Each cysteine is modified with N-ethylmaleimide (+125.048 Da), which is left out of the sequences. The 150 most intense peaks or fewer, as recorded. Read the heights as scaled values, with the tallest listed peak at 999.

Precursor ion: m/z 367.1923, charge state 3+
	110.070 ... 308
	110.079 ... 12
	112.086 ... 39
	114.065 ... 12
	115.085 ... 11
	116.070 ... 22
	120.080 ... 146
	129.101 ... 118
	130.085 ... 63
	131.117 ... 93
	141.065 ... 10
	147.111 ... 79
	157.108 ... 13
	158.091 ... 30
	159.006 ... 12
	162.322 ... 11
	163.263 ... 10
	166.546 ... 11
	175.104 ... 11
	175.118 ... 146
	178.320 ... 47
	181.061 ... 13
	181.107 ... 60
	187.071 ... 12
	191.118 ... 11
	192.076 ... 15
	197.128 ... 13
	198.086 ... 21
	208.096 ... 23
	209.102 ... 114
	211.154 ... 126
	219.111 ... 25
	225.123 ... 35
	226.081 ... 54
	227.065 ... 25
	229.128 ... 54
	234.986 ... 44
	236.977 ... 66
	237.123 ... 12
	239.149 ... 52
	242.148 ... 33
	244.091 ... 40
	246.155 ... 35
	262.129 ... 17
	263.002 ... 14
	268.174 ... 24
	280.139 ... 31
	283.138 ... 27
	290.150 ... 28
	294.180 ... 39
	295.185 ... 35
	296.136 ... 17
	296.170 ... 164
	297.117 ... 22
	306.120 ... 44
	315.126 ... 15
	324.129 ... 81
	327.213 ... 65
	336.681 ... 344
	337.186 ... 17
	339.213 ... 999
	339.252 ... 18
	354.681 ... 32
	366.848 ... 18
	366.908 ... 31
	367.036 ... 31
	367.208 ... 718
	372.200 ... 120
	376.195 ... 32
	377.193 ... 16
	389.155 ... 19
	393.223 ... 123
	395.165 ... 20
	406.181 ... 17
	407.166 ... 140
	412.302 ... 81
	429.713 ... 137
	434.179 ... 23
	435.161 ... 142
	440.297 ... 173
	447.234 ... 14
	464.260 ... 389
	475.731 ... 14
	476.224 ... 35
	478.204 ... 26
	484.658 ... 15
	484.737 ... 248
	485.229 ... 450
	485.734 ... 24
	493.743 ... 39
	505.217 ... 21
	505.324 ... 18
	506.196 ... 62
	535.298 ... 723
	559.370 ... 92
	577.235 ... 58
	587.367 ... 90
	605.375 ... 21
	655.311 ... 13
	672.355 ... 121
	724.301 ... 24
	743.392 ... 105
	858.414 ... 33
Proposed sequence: LQDAHAAFAR
How sure: 99%
Other contenders: none close
Mods: none
Formula: C48H74N16O14
Calculated monoisotopic mass: 1098.5570 Da
Precursor mass error: -1.8 ppm
Matched intensity: 49%
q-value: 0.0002
Protein: Para-aminobenzoate synthase, subunit I (FGENESH: predicted gene_2.497, A0A0K3C9Y7)
Residues: 25-34
Order taken from the database: none
Labelled peaks:
y1 175.12
y2 246.16
y3 393.22
y4 464.26
y5 535.30
y6 672.36
y6++ 336.68
y7 743.39
y7++ 372.20
y8 858.41
y8++ 429.71
y9++ 493.74
b2 242.15
b5++ 283.14
y1-H2O 157.11
y1-NH3 158.09
y2-NH3 229.13
y3-NH3 376.20
y4-NH3 447.23
y9-H2O++ 484.74
y9-NH3++ 485.23
b2-NH3 225.12
int. AH-CO 181.11
int. DA 187.07
int. AF-CO 191.12
int. AH 209.10
int. AF 219.11
int. QD 244.09
int. AHA 280.14
int. AAF 290.15
int. DAH 324.13
int. DAHA 395.17
immonium H 110.07
immonium R-NH3 112.09
immonium F 120.08
y6++ iso1 337.19
y9-NH3++ iso1 485.73

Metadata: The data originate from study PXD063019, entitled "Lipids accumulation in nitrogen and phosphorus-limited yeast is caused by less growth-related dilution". The study's record names Yarrowia lipolytica and Rhodotorula toruloides. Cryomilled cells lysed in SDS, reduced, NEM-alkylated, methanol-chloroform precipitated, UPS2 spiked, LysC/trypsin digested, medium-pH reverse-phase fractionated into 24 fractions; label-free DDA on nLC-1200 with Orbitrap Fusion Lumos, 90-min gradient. Digestion protease: trypsin. The fragmentation method was HCD.